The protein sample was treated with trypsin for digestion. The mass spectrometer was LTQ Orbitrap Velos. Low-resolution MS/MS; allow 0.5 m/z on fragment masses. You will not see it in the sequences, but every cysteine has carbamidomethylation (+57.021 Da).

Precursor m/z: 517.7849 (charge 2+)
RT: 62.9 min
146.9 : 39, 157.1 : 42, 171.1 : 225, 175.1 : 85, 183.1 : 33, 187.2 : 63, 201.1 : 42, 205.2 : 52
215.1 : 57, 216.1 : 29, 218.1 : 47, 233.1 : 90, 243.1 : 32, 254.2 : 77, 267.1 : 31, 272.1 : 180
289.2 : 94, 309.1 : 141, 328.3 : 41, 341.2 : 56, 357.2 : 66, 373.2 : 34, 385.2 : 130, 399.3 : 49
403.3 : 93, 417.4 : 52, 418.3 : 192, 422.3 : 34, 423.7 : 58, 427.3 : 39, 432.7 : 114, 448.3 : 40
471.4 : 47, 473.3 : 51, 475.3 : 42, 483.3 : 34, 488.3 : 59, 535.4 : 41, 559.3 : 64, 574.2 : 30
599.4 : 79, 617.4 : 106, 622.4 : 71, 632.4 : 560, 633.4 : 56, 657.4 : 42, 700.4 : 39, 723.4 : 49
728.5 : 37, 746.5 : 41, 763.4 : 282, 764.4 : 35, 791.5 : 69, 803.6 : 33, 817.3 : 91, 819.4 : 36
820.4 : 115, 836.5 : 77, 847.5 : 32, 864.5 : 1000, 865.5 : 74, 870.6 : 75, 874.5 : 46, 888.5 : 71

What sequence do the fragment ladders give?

Precursor neutral mass is 1033.555 Da (m/z 517.7849, charge state 2+).

In the y series, reading runs from the C-terminus and begins at water plus a proton (19.018):
y2 218.1: +199.1 = a gap consistent with A + K/Q
y3 289.2: +71.1 = A
y4 418.3: +129.1 = E
y6 632.4: +214.1 = a gap consistent with D + V, or L/I + T
y7 763.4: +131.0 = M
y8 864.5: +101.1 = T
From the last y ion to the whole peptide (MH+): 170.1 = a gap consistent with A + V, or G + L/I

b ladder, read from the N-terminal end, beginning with a proton (1.007):
b2 171.1: +170.1 = a gap consistent with A + V, or G + L/I
b3 272.1: +101.0 = T
b4 403.3: +131.2 = M
b6 617.4: +214.1 = a gap consistent with D + V, or L/I + T
b8 817.3: +199.9 = a gap consistent with A + E, or L/I + S, or T + V
b9 888.5: +71.2 = A
What remains between the final b ion and the whole peptide (MH+, less water)? 128.1 = K/Q

Result: [gap 170.1]TM[gap 214.1]EAA(K/Q), incomplete where a mass is shown.

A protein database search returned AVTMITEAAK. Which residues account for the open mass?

170.1: AV, 170.106 by calculation
214.1: IT, 214.132 by calculation
Its calculated mass is 1033.548 Da, and the precursor gives 1033.555.

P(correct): 0.99
Explained peaks: y2 (218.1); y3 (289.2); y4 (418.3); y6 (632.4); y7 (763.4); y8 (864.5); y8 2+ (432.7); b2 (171.1); b3 (272.1); b4 (403.3); b6 (617.4); b8 (817.3); b9 (888.5); y2-NH3 (201.1); y8-NH3 (847.5); b3-H2O (254.2); b4-H2O (385.2); b6-H2O (599.4); b7-H2O (728.5); a5 (488.3); y6 iso1 (633.4); y7 iso1 (764.4); y8 iso1 (865.5)